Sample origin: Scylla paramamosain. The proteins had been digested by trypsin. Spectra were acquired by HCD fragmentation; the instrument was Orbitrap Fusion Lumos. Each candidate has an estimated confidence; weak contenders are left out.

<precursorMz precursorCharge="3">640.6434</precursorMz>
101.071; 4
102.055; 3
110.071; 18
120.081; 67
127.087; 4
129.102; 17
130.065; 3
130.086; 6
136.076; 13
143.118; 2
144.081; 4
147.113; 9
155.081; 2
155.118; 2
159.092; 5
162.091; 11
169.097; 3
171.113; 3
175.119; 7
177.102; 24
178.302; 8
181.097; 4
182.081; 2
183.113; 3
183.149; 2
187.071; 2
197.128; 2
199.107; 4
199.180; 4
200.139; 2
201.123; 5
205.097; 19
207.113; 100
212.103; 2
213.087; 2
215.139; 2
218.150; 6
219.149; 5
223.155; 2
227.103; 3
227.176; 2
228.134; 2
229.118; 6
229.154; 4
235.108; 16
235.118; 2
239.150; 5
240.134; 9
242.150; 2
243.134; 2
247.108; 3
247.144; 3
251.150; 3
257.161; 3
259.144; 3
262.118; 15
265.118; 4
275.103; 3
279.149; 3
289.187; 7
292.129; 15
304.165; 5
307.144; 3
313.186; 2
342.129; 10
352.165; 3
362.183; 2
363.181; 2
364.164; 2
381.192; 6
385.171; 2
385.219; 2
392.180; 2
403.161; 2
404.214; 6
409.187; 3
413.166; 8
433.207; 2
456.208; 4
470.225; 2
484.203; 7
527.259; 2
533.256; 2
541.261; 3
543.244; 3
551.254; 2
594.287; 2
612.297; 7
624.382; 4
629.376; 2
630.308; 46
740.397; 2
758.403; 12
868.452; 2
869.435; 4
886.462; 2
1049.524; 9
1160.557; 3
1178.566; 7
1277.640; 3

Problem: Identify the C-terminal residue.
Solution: K (lysine).

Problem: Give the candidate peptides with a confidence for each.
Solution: SFGFGFVEYQKPEDAAK
Confidence: 0.99
Other contenders: none found

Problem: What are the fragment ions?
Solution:
- 101.071: Imm-Q
- 102.055: Imm-E
- 120.081: Imm-F
- 129.102: y1-H2O
- 130.086: y1-NH3
- 136.076: Imm-Y
- 147.113: y1
- 177.102: internal FG-CO
- 187.071: internal DA
- 199.107: internal PE-CO
- 200.139: y2-H2O
- 201.123: y2-NH3
- 205.097: internal FG
- 207.113: a2
- 218.150: y2
- 219.149: internal FV-CO
- 227.103: internal PE
- 229.118: internal VE
- 235.108: b2
- 247.144: internal FV
- 257.161: internal QK
- 262.118: internal GFG
- 289.187: y3
- 292.129: b3
- 304.165: internal GFV
- 307.144: y6-NH3++
- 342.129: internal PED
- 352.165: internal FGF
- 392.180: internal VEY
- 404.214: y4
- 409.187: internal FGFG
- 413.166: internal PEDA
- 433.207: internal GFVE
- 470.225: internal KPED
- 484.203: internal PEDAA
- 533.256: y5
- 612.297: y6-H2O
- 630.308: y6
- 740.397: y7-H2O
- 758.403: y7
- 868.452: y8-H2O
- 869.435: y8-NH3
- 886.462: y8
- 1049.524: y9
- 1160.557: y10-H2O
- 1178.566: y10
- 1277.640: y11

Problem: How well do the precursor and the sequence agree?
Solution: Taking 640.6440 as the calculated m/z, the error equals -0.9 ppm.

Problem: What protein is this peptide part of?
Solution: Sxl-2 (O3P69_018040, A0A6M4APN6), residues 59 to 75 (other genes whose proteins hold it: 1).